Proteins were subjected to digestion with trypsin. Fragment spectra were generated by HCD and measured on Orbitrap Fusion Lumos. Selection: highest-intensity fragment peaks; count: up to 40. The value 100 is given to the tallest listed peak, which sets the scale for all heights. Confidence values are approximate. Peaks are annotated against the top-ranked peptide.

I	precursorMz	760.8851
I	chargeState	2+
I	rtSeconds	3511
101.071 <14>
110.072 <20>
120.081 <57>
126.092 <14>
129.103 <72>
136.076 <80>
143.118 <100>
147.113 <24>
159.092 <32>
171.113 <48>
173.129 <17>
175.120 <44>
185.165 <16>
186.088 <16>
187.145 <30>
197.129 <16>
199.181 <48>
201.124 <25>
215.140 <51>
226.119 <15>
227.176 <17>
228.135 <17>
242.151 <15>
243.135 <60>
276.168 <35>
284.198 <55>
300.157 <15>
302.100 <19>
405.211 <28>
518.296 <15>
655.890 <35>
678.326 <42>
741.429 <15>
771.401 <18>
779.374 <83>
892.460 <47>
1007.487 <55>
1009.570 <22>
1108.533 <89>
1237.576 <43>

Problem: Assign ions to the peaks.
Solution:
175.120  y1 +R
276.168  y2 +T
405.211  y3 +E
518.296  y4 +I
678.326  y5 +C(cam)
779.374  y6 +T
892.460  y7 +L
1007.487  y8 +D
1108.533  y9 +T
1237.576  y10 +E
171.113  b2 +GI
284.198  b3 +L
143.118  a2
187.145  internal-LT-CO
197.129  internal-LT-H2O
199.181  internal-IL-CO
215.140  internal-LT
227.176  internal-IL
243.135  internal-LE

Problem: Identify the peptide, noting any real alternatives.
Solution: GILETDLTC(cam)IETR [firm, 99%]

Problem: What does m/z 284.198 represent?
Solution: m/z 284.198 = b3; the first 3 residues (GIL), charge 1+.

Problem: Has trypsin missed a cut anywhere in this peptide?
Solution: None were missed.

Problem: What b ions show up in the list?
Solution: b2 and b3.